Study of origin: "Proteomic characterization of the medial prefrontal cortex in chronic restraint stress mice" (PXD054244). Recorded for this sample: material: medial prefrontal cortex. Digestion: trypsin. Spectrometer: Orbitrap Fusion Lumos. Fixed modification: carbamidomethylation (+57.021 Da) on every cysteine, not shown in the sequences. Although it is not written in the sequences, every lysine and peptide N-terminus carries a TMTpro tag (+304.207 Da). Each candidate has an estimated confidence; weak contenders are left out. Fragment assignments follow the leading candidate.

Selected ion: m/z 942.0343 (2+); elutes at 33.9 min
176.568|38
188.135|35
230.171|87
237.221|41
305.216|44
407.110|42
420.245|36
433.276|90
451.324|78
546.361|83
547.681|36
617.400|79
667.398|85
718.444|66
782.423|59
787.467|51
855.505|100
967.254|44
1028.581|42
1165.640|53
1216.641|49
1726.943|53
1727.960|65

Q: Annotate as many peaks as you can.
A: 855.505 -> b6 | 433.276 -> b2 | 667.398 -> y3 | 546.361 -> b3 | 617.400 -> b4 | 451.324 -> y1 | 718.444 -> b5 | 782.423 -> y4 | 1165.640 -> y7 | 305.216 -> intact tag | 1028.581 -> y6

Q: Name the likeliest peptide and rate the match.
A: AGIATHFVDSEK 99%

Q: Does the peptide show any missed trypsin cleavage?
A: Missed cleavages: none.

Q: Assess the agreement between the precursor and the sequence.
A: The calculated value is m/z 942.0296, and the resulting error is +5.0 ppm.

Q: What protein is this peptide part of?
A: 3-hydroxyisobutyryl-CoA hydrolase, mitochondrial (Hibch, Q8QZS1), residues 209 to 220.

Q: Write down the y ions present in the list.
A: y1, y3, y4, y6 and y7.